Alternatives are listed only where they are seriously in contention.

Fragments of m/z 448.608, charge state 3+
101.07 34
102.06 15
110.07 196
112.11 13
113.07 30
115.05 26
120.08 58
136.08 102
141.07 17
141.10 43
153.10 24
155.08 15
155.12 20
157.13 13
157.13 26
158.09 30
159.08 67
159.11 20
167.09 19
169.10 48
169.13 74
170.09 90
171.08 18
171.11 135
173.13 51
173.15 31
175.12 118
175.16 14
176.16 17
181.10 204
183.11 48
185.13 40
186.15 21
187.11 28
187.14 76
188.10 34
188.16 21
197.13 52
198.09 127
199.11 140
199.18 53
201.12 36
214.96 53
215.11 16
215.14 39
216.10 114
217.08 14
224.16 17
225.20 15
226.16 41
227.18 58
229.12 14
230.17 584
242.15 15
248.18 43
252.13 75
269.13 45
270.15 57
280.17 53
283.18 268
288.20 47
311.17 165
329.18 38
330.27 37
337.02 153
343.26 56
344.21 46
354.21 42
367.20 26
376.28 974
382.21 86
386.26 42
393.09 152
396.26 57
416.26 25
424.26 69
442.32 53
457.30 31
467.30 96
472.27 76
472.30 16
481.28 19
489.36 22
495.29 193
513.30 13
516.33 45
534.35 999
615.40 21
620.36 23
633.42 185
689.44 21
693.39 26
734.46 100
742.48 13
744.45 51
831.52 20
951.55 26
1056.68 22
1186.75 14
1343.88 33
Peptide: GGTILAPTVSAK[TMT6plex]
Certainty: 0.99
Mods: a TMT 6/10/11-plex tag on K12
Formula: C57[13C]4H107N14[15N]O18
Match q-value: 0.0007
Order taken from the database: L5-A6
Peak assignments: 534.35 -> y3, 376.28 -> y1, 230.17 -> tag ion, 181.10 -> PT-H2O internal, 495.29 -> b6-H2O, 633.42 -> y4, 311.17 -> b4-H2O, 199.11 -> PT internal, 171.11 -> PT-CO internal, 198.09 -> b3-H2O, 216.10 -> b3, 734.46 -> y5, 187.14 -> TI-CO internal, 252.13 -> APT-H2O internal, 424.26 -> b5-H2O, 159.08 -> GT internal, 227.18 -> IL internal, 270.15 -> APT internal, 199.18 -> IL-CO internal, 197.13 -> TI-H2O internal, 173.13 -> TV-CO internal, 169.10 -> AP internal, 183.11 -> TV-H2O internal, 516.33 -> y3-H2O, 141.10 -> AP-CO internal, 185.13 -> LA internal, 215.14 -> TI internal, 329.18 -> b4, 201.12 -> TV internal, 188.10 -> a3, 187.11 -> VS internal, 157.13 -> LA-CO internal, 693.39 -> b8-H2O, 115.05 -> b2, 416.26 -> y6 2+, 615.40 -> y4-H2O, 159.11 -> VS-CO internal, 831.52 -> y6, 224.16 -> y2 2+, 141.07 -> GT-H2O internal, 513.30 -> b6

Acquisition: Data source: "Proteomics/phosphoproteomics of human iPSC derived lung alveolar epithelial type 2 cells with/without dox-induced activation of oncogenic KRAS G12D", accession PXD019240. The sample was sourced from Homo sapiens. Experimental condition: strain: iPSC line with NKX2-1 GFP and SFTPC tdTomato reporters; material: iPSC-derived alveolar epithelial type 2 cells; genotype: doxycycline-inducible KRAS G12D in AAVS1; extract: whole proteome; tmt mix: doxycycline vs vehicle. The proteins were cleaved with trypsin. Instrument for these spectra: Q Exactive HF-X. Processing: isotope clusters collapsed and converted to charge 1; other peaks left as measured.